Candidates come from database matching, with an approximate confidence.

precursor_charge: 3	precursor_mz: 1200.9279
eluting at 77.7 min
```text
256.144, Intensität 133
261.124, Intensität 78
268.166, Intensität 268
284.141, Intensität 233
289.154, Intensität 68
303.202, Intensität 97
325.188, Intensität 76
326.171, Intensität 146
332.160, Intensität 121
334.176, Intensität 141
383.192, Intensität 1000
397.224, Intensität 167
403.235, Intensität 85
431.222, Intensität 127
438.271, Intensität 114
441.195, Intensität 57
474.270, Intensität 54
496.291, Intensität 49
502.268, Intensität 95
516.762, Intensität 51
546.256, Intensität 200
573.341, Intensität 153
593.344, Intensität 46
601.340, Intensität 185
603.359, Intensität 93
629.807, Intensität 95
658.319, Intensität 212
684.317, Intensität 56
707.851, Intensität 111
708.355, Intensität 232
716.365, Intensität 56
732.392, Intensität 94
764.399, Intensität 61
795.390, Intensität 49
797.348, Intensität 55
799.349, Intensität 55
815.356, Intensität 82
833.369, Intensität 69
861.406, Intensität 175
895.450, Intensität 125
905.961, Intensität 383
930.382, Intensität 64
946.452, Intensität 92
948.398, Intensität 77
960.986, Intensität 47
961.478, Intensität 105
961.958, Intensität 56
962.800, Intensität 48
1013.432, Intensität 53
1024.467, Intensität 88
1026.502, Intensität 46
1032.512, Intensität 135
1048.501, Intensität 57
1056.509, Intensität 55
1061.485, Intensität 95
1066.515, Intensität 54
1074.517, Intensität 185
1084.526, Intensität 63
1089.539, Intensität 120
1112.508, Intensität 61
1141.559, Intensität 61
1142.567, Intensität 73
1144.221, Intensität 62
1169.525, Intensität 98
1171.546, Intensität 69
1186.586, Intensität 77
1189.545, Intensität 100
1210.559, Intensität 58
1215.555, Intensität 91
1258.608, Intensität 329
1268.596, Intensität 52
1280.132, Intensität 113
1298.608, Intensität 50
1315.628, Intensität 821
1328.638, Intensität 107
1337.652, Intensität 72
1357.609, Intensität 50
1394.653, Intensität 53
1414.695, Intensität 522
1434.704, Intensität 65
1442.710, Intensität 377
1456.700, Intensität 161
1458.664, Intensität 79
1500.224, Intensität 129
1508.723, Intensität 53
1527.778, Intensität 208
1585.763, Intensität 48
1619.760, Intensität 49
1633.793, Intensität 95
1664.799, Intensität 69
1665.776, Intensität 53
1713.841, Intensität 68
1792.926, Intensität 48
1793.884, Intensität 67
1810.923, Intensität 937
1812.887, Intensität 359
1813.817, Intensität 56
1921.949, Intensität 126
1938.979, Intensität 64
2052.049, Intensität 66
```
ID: GIYPAVDPLDSTSTMLQPWIVGPEHYETAQGVK selected as M+1 - 0.99
PTMs: none; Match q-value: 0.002; Neutral mass: 3599.762 Da (M+1 peak)
Peak labels:
383.19	internal PAVD
1810.92	y16
1315.63	y12
1414.70	y13
905.96	y16²⁺
1442.71	y26²⁺
1258.61	y11
268.17	internal PAV
284.14	internal PW
708.36	y13²⁺ 13C
658.32	y12²⁺
1527.78	y14
601.34	b6
397.22	internal PWI
573.34	a6
326.17	internal DPL
334.18	b3
1032.51	y9
256.14	internal PW-CO
1500.22	y27²⁺
431.22	b4
1921.95	y17-NH3
895.45	y8
332.16	internal YPA
1089.54	y30³⁺
1280.13	y23²⁺
707.85	y13²⁺
1328.64	y24-H2O²⁺
961.48	y17-NH3²⁺
303.20	y3
1633.79	y30²⁺
629.81	y11²⁺
502.27	b5
732.39	y7
403.24	a4
261.12	internal YP
1142.57	y20²⁺
1337.65	y24²⁺
1713.84	y15
1793.88	y16-NH3
2052.05	y18
1434.70	b26²⁺
1938.98	y17
764.40	y14²⁺
441.20	internal DPLD
716.37	b7
474.27	a5
516.76	y9²⁺
1298.61	b13-H2O
795.39	b8-H2O
496.29	internal PWIV
1792.93	y16-H2O
960.99	y17-H2O²⁺

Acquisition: Protease used: trypsin. The mass spectrometer used was Q Exactive HF, with HCD as the fragmentation method.